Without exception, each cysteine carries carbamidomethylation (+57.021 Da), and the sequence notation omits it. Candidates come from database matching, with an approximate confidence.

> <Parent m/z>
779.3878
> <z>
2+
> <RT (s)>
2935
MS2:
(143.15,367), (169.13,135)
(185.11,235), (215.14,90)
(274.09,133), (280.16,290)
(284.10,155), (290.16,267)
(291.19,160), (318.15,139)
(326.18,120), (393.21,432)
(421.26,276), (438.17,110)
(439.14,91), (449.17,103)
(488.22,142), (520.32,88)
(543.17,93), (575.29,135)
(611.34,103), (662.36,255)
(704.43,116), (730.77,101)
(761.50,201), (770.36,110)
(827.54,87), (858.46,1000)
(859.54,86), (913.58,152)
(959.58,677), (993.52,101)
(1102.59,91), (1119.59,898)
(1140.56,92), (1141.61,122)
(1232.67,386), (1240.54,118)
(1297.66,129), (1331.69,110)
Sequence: EPVICTPVSSGFEK[Label:13C(6)15N(2)]
Probability correct: 99%
PTMs: a heavy SILAC label on K14 | Molecular formula: C62[13C]6H108N14[15N]2O23S | Calculated mass: 1556.7636 Da | Mass error: -1.6 ppm | Share of listed intensity explained: 55% | Bond coverage: 10 of 13 | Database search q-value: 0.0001 | Source protein: Gem-associated protein 5 (GEMIN5, Q8TEQ6) | Location: 802-815 | Species: Homo sapiens | Observed mass: 1556.761 Da | Residues whose order the peaks leave open: E1-P2, G11-F12, E13-K14
Annotation: y2 284.10, b3 326.18, b4-H2O 421.26, y4 488.22, y5 575.29, y6 662.36, y7 761.50, precursor-H2O++ 770.36, y8 858.46, y8 13C 859.54, y9 959.58, y10-NH3 1102.59, y10 1119.59, y11 1232.67, y12 1331.69

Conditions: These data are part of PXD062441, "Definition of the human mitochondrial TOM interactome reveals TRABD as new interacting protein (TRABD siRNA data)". Material from Homo sapiens was analysed. Conditions of this sample: strain: HEK293 Flp-In T-REx; material: whole cell lysate; medium: SILAC DMEM high glucose with 10% dialyzed FBS; time: 72 h after siRNA transfection; silac mix: TRABD siRNA versus non-targeting siRNA. The peptides come from proteins digested with trypsin. Mass spectrometer Orbitrap Ascend, fragmentation HCD. MS2 resolution: low (0.5 m/z tolerance).